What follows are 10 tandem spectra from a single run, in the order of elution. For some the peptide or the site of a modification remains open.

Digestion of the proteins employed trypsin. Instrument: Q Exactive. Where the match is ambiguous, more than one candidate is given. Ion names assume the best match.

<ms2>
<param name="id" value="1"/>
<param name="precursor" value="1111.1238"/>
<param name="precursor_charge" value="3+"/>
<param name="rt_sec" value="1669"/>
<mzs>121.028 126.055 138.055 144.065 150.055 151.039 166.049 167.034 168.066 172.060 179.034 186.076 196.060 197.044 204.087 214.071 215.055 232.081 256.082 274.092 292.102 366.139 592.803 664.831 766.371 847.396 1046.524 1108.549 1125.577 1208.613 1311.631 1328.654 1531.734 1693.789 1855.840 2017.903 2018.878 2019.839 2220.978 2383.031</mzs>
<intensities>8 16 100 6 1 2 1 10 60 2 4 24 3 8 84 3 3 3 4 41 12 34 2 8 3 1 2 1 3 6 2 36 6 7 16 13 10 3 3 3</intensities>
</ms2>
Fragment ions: no assignments
Matches: unidentified

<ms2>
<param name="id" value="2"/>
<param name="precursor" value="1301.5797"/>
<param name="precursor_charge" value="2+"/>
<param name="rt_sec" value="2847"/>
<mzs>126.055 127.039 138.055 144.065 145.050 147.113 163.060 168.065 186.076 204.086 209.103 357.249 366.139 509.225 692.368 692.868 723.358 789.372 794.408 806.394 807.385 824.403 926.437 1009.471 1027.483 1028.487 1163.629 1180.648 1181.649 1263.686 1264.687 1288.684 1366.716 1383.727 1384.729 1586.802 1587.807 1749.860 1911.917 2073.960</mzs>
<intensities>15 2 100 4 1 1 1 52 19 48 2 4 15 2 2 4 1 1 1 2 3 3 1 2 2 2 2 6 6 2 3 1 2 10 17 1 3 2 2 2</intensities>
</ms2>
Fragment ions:
| m/z | ion |
|---|---|
| 147.11 | y1 |
| 357.25 | y3 |
| 209.10 | b2 |
| 509.23 | b4 |
| 723.36 | b6 |
| 824.40 | b7 |
| 806.39 | b7-H2O |
| 807.39 | b7-NH3 |
| 138.06 | ox HexNAc fragment |
| 144.07 | ox HexNAc fragment |
| 168.07 | ox HexNAc-2H2O |
| 186.08 | ox HexNAc-H2O |
| 204.09 | ox HexNAc |
| 366.14 | ox HexHexNAc |
| 692.37 | Y1++ |
| 1180.65 | Y0 |
| 1383.73 | Y1 |
| 1586.80 | Y2 |
| 692.87 | Y1++ isotope |
| 1181.65 | Y0 isotope |
| 1384.73 | Y1 isotope |
| 1587.81 | Y2 isotope |
Matches:
1. HAN(+1419.50)WTLTPLK at M+2 | good, 90%

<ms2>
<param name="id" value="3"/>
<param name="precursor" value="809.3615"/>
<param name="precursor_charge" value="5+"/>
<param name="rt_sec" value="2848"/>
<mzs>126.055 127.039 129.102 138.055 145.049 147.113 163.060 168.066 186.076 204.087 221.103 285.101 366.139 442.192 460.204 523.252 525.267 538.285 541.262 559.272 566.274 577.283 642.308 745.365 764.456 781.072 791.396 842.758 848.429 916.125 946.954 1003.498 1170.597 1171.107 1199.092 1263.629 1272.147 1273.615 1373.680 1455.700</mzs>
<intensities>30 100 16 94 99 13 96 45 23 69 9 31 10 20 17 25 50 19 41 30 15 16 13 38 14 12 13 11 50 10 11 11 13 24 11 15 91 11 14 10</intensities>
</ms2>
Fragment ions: no assignments
Matches: not identified

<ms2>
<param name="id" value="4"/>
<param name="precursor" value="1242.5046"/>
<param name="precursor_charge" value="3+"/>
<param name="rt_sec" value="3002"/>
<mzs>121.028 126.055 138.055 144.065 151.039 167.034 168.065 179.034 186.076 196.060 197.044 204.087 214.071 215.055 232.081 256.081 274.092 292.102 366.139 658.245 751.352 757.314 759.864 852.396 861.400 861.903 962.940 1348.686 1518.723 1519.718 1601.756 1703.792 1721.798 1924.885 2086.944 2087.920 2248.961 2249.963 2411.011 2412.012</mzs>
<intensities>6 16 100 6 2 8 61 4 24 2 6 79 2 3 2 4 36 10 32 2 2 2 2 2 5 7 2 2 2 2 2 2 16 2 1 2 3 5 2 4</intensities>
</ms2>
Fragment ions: no assignments
Matches: unidentified

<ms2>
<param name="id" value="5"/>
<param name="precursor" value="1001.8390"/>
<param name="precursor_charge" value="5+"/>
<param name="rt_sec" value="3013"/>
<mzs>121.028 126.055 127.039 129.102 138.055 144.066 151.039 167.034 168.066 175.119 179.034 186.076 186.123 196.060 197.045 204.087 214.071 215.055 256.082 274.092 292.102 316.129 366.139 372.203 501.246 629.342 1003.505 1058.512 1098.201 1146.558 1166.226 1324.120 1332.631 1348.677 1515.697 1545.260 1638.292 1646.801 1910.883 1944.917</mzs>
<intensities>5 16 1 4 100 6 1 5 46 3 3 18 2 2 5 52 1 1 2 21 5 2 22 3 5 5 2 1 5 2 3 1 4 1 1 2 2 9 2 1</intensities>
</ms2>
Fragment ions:
| m/z | ion |
|---|---|
| 175.12 | y1 |
| 1646.80 | y14 |
| 186.12 | b2 |
| 372.20 | b3 |
| 501.25 | b4 |
| 629.34 | b5 |
| 138.06 | ox HexNAc fragment |
| 144.07 | ox HexNAc fragment |
| 168.07 | ox HexNAc-2H2O |
| 186.08 | ox HexNAc-H2O |
| 204.09 | ox HexNAc |
| 274.09 | ox NeuAc-H2O |
| 292.10 | ox NeuAc |
| 366.14 | ox HexHexNAc |
| 1098.20 | Y1+++ |
| 1545.26 | Y0++ |
| 316.13 | int(WE) |
Matches:
1. GKWEKPFEPENTKEEDFHVN(+1913.68)ATTTVR at M+2 | good, 90%

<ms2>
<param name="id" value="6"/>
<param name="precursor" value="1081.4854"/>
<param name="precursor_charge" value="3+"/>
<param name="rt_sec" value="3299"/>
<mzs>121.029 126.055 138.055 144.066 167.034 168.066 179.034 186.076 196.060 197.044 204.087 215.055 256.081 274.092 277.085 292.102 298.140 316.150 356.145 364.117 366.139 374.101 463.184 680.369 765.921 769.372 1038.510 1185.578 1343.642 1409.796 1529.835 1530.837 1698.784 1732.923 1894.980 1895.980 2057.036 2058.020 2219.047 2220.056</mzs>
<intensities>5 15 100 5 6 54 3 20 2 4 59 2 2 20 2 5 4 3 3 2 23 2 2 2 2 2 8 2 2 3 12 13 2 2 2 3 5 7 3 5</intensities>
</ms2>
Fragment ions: no assignments
Matches: no confident match

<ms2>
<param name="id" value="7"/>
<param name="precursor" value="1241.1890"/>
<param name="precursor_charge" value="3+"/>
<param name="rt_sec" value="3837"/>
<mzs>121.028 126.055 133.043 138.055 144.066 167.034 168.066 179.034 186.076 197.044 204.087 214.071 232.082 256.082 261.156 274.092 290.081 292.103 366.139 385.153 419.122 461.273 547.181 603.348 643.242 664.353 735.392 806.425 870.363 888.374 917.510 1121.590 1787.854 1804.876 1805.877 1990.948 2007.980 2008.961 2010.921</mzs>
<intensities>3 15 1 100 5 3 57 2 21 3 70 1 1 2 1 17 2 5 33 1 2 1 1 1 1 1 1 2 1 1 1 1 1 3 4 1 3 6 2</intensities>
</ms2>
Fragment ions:
| m/z | ion |
|---|---|
| 261.16 | y2 |
| 461.27 | y4 |
| 603.35 | y6 |
| 917.51 | y9 |
| 888.37 | b7 |
| 385.15 | b3-H2O |
| 643.24 | b5-H2O |
| 870.36 | b7-H2O |
| 138.06 | ox HexNAc fragment |
| 144.07 | ox HexNAc fragment |
| 168.07 | ox HexNAc-2H2O |
| 186.08 | ox HexNAc-H2O |
| 204.09 | ox HexNAc |
| 366.14 | ox HexHexNAc |
| 1804.88 | Y0 |
| 2007.98 | Y1 |
| 290.08 | int(C(+57.02)E) |
| 419.12 | int(C(+57.02)EE) |
| 547.18 | int(C(+57.02)EEQ) |
| 133.04 | Imm-C(cam) |
| 1805.88 | Y0 isotope |
Matches:
1. EIC(+57.02)EEQVNSLAASINK carrying about 1915 Da of N-glycan of unsettled composition, taking the precursor as the M+2 isotope peak | good, 90%

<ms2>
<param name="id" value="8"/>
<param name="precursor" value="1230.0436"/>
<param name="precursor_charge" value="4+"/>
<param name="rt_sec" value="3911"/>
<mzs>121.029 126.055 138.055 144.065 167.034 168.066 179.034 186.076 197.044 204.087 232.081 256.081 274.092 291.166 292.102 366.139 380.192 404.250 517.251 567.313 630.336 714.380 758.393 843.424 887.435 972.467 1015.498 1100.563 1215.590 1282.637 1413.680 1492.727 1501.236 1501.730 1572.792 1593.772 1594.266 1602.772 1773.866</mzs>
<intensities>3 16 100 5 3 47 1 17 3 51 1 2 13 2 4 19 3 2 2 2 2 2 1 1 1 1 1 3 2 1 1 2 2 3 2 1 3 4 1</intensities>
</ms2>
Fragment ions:
| m/z | ion |
|---|---|
| 291.17 | y3 |
| 404.25 | y4 |
| 567.31 | y5 |
| 714.38 | y6 |
| 843.42 | y7 |
| 972.47 | y8 |
| 1100.56 | y9 |
| 1215.59 | y10 |
| 1572.79 | y13 |
| 1773.87 | y15 |
| 380.19 | b3 |
| 517.25 | b4 |
| 630.34 | b5 |
| 758.39 | b6 |
| 887.44 | b7 |
| 1015.50 | b8 |
| 138.06 | ox HexNAc fragment |
| 144.07 | ox HexNAc fragment |
| 168.07 | ox HexNAc-2H2O |
| 186.08 | ox HexNAc-H2O |
| 204.09 | ox HexNAc |
| 274.09 | ox NeuAc-H2O |
| 292.10 | ox NeuAc |
| 366.14 | ox HexHexNAc |
| 1501.24 | Y0++ |
| 1602.77 | Y1++ |
| 1501.73 | Y0++ isotope |
Matches:
1. ELHHLQEQN(+1913.68)VSNPFLDKEEFYIGSK at M+2 | good, 90%

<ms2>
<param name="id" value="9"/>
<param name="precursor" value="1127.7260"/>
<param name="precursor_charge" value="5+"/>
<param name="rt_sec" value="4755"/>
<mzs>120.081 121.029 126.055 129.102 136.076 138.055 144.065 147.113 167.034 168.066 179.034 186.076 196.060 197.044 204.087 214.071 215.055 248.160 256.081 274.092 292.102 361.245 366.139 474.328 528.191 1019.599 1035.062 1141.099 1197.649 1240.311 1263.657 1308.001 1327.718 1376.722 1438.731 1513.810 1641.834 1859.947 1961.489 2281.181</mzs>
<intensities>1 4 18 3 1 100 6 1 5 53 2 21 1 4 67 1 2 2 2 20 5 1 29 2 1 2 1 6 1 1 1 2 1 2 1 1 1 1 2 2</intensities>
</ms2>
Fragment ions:
| m/z | ion |
|---|---|
| 147.11 | y1 |
| 248.16 | y2 |
| 361.25 | y3 |
| 474.33 | y4 |
| 1019.60 | y9 |
| 1263.66 | y11 |
| 1513.81 | y13 |
| 1035.06 | y18++ |
| 2281.18 | y20 |
| 1141.10 | y20++ |
| 1197.65 | y21++ |
| 1327.72 | y23++ |
| 1438.73 | b13 |
| 129.10 | y1-H2O |
| 138.06 | ox HexNAc fragment |
| 144.07 | ox HexNAc fragment |
| 168.07 | ox HexNAc-2H2O |
| 186.08 | ox HexNAc-H2O |
| 204.09 | ox HexNAc |
| 274.09 | ox NeuAc-H2O |
| 292.10 | ox NeuAc |
| 366.14 | ox HexHexNAc |
| 528.19 | ox Hex2HexNAc |
| 1240.31 | Y0+++ |
| 1308.00 | Y1+++ |
| 1961.49 | Y1++ |
| 120.08 | Imm-F |
| 136.08 | Imm-Y |
Matches:
1. MDYKGN(+1913.68)ATALFLLPDEGKLQHLEDTLTTELITK at M+2 | good, 90%

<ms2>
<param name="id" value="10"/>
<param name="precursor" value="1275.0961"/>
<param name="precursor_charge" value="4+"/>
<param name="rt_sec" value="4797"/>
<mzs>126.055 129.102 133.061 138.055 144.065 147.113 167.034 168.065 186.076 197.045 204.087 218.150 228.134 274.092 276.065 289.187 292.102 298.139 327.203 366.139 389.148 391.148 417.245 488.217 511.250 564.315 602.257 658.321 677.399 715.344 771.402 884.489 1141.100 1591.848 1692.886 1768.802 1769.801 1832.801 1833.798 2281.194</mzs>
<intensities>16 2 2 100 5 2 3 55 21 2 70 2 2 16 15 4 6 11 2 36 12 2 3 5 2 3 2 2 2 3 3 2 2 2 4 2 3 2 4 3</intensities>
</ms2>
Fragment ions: no assignments
Matches: unknown